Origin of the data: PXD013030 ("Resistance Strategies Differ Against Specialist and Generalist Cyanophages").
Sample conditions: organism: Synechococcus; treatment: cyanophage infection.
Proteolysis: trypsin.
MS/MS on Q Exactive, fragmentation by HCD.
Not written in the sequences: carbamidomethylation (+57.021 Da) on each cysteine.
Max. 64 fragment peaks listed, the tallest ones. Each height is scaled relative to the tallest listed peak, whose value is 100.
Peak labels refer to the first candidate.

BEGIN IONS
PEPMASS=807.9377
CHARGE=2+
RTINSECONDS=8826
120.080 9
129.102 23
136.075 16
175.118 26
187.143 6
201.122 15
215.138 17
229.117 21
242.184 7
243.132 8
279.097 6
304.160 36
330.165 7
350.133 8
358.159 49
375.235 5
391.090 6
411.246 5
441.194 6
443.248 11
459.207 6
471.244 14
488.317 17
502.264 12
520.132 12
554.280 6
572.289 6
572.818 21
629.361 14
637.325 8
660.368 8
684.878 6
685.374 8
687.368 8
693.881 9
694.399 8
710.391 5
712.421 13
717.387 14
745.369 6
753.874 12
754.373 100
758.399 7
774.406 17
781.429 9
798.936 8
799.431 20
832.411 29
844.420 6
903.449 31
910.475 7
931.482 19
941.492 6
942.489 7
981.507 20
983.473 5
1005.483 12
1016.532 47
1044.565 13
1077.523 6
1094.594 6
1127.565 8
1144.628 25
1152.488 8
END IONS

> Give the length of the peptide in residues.
Residue count: 14.

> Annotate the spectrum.
175.118 [y_1 +R] | 375.235 [y_3 +SL] | 488.317 [y_4 +I] | 660.368 [y_6 +GD] | 774.406 [y_7 +N] | 903.449 [y_8 +E] | 1016.532 [y_9 +L] | 1144.628 [y_10 +K] | 572.818 [y_10^2+] | 629.361 [y_11^2+ +I] | 693.881 [y_12^2+ +E] | 758.399 [y_13^2+ +E] | 229.117 [b_2 +VE] | 358.159 [b_3 +E] | 471.244 [b_4 +I] | 712.421 [b_6 +KL] | 684.878 [y_12-H2O^2+] | 685.374 [y_12-NH3^2+] | 201.122 [a_2] | 330.165 [a_3] | 443.248 [a_4] | 798.936 [parent-H2O^2+] | 215.138 [int. EI-CO] | 242.184 [int. IK] | 243.132 [int. EI]

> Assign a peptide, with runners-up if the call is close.
1) VEEIKLENGDISLR (prob. 0.99)

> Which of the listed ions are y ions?
y1, y3, y4, y6, y7, y8, y9, y10, y11, y12 and y13.

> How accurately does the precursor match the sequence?
The calculated m/z equals 807.9385; accordingly, the error equals -1.0 ppm.

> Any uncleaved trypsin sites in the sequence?
Cleavage was missed after K5, for a total of 1.

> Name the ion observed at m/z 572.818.
m/z 572.818 represents y_10^2+, namely the last 10 residues (KLENGDISLR), charge 2+.